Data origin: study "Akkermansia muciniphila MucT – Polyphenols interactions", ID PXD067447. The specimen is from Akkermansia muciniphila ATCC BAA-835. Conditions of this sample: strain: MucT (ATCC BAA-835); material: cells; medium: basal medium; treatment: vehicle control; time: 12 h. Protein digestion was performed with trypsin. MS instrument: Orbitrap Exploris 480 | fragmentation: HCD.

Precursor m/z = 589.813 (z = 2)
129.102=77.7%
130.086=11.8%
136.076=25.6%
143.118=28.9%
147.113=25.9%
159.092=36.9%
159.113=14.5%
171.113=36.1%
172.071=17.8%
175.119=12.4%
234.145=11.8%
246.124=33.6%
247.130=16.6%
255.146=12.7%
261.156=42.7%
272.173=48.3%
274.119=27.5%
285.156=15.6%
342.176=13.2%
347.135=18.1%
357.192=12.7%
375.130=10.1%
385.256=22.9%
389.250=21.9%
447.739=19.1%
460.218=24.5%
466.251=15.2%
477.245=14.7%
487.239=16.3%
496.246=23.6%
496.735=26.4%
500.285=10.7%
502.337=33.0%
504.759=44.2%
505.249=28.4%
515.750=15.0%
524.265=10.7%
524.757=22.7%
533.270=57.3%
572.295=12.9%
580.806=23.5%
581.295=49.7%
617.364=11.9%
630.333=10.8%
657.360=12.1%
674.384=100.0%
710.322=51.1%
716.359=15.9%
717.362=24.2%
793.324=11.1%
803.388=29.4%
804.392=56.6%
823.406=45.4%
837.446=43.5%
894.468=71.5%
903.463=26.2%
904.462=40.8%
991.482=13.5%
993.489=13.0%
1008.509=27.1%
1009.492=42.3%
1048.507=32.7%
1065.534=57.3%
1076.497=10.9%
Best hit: LGNGYGDLKNK
P(correct): 0.99
Other candidates: none close
Mods: none
Chemical formula: C51H83N15O17
Calculated mass: 1177.6091 Da
Bonds covered: 10 of 10
What each peak is:
147.113 y1
261.156 y2
389.250 y3
502.337 y4
617.364 y5
674.384 y6
837.446 y7
894.468 y8
447.739 y8++
1008.509 y9
504.759 y9++
1065.534 y10
533.270 y10++
171.113 b2
285.156 b3
342.176 b4
129.102 y1-H2O
130.086 y1-NH3
657.360 y6-NH3
991.482 y9-NH3
496.246 y9-NH3++
1048.507 y10-NH3
524.265 y10-H2O++
524.757 y10-NH3++
143.118 a2
580.806 precursor-H2O++
581.295 precursor-NH3++
172.071 internal GN
136.076 Imm-Y